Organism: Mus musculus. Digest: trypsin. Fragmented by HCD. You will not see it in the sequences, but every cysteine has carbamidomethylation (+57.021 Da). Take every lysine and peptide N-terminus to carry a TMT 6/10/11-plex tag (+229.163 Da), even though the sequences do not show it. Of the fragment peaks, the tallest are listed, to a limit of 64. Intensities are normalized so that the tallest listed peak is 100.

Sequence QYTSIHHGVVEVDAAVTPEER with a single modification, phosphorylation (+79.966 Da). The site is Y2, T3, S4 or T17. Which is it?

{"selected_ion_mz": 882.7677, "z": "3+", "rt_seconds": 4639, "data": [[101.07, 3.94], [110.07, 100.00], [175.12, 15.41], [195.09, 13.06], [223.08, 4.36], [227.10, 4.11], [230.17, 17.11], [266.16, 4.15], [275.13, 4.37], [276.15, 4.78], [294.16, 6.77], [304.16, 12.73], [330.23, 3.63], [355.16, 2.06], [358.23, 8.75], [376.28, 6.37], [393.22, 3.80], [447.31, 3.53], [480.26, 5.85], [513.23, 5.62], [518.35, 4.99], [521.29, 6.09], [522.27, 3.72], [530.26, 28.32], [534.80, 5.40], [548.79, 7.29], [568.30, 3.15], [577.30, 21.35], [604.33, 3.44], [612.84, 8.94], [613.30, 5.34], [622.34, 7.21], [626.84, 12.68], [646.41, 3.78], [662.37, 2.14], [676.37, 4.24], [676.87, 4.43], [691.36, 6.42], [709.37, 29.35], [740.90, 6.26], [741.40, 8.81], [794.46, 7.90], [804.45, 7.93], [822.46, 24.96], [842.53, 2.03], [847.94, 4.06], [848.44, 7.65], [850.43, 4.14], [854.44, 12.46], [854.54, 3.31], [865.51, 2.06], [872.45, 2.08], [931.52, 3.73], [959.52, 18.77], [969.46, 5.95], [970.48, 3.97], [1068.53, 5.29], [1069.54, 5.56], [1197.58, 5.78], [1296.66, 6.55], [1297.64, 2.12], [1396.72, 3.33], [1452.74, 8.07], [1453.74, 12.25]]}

The site turns out to be T17: QYTSIHHGVVEVDAAVT(ph)PEER. The site that agrees with b8++ at 577.30, b4+ at 709.37 and b5+ at 822.46 is T17 and not S4. For b8++ at 577.30, b4+ at 709.37 and b5+ at 822.46, T17 gives a match and placement on T3 gives none. Supporting ion data: b8++ at 577.30, b4+ at 709.37 and b5+ at 822.46. Fit: T17, not Y2.

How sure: almost certain, 99%
Explained peaks:
ion	m/z
y1+	175.12
y2+	304.16
y4+	530.26
y17++	969.46
b1+	358.23
b2+	521.29
b3+	622.34
b4+	709.37
b5+	822.46
b6+	959.52
b6++	480.26
b7++	548.79
b8++	577.30
b9++	626.84
b10++	676.37
b11++	740.90
b13++	847.94
y4-NH3+	513.23
y5-H3PO4+	613.30
y8-H3PO4+	854.44
y10-H3PO4+	1068.53
y11-H3PO4+	1197.58
y12-H3PO4+	1296.66
y14-H3PO4+	1452.74
b3-H2O+	604.33
b4-H2O+	691.36
b5-H2O+	804.45
b8-H2O++	568.30
a1+	330.23
a5+	794.46
a6+	931.52
HG internal	195.09
PE internal	227.10
HH internal	275.13
HGV internal	294.16
HGVV internal	393.22
immonium Q	101.07
immonium H	110.07
intact tag	230.17
b10++ isotope	676.87
b11++ isotope	741.40
b13++ isotope	848.44
y10-H3PO4+ isotope	1069.54
y14-H3PO4+ isotope	1453.74